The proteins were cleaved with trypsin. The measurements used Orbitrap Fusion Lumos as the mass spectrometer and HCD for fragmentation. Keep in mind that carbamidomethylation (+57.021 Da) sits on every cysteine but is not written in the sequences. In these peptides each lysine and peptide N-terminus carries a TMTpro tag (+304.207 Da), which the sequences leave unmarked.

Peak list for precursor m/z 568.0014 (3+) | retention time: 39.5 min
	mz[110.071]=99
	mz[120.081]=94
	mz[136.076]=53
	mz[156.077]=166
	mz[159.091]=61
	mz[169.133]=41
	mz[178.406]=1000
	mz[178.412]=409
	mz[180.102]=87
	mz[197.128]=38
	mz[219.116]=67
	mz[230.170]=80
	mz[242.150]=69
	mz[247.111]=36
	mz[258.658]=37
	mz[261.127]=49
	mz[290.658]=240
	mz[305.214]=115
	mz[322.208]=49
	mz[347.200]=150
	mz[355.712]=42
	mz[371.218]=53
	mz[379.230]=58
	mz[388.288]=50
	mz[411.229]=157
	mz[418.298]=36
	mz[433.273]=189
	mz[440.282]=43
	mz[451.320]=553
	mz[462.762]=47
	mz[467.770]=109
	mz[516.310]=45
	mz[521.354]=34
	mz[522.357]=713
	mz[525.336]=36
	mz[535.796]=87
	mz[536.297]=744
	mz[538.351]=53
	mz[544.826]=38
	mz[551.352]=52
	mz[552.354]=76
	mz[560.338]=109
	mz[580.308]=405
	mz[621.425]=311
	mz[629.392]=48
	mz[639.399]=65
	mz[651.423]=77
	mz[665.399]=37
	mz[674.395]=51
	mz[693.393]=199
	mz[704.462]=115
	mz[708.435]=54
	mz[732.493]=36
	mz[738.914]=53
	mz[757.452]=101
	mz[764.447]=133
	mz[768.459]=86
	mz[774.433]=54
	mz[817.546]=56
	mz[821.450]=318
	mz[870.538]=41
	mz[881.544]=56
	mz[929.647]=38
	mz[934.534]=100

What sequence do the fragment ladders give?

A precursor at m/z 568.0014 with charge 3+ means a neutral mass of 1700.982 Da.

y ions read from the C-terminal end; the starting point is water plus a proton (19.018):
y1 451.320: +432.302 = K(+304.21)
y2 522.357: +71.037 = A
y3 621.425: +99.068 = V
y4 768.459: +147.034 = M(+15.99)
y5 881.544: +113.085 = L/I
Remaining mass between the last y ion and MH+: 820.45 = unidentified residues

For the b series, read from the N-terminus and start from a proton (1.007):
b1 433.273: +432.266 = Q with the terminal +304.21
b2 580.308: +147.035 = M(+15.99)
b3 693.393: +113.085 = L/I
b4 821.450: +128.057 = Q
b5 934.534: +113.084 = L/I

Peptide matched to the spectrum: QM(ox)LQLM(ox)VAK, computed mass 1700.981 Da. The mass differences alone cannot distinguish L from I.

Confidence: confident
Labelled peaks:
mz,ion
451.32,y1+
522.36,y2+
621.43,y3+
768.46,y4+
881.54,y5+
433.27,b1+
580.31,b2+
693.39,b3+
821.45,b4+
934.53,b5+
704.46,y4-CH4SO+
817.55,y5-CH4SO+
516.31,b2-CH4SO+
629.39,b3-CH4SO+
757.45,b4-CH4SO+
870.54,b5-CH4SO+
665.40,a3+
305.21,cleaved tag